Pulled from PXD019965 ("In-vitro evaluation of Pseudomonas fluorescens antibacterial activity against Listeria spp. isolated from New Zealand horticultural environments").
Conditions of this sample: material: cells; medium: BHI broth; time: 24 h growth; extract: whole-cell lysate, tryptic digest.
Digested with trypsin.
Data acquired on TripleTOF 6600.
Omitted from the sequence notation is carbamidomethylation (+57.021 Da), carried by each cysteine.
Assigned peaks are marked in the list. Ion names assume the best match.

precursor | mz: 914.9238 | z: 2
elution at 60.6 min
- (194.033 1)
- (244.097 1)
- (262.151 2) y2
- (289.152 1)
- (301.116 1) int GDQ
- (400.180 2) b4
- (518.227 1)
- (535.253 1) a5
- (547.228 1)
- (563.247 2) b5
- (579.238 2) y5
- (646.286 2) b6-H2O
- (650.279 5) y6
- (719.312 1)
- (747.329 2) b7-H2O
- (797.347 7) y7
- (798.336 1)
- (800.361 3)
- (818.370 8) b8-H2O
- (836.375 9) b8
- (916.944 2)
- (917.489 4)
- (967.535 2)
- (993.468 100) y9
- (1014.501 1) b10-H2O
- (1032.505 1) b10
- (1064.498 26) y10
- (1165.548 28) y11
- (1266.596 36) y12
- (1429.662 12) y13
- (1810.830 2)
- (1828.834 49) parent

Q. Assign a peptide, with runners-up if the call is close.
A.
- VGDQYTTAPVFASDDSR (confident, 99%)

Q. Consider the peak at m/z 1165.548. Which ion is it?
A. At m/z 1165.548: y11, corresponding to the last 11 residues (TAPVFASDDSR), charge 1+.

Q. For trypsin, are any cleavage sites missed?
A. No.

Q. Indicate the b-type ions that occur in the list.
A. b4, b5, b8 and b10.

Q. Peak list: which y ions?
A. y2, y5, y6, y7, y9, y10, y11, y12 and y13.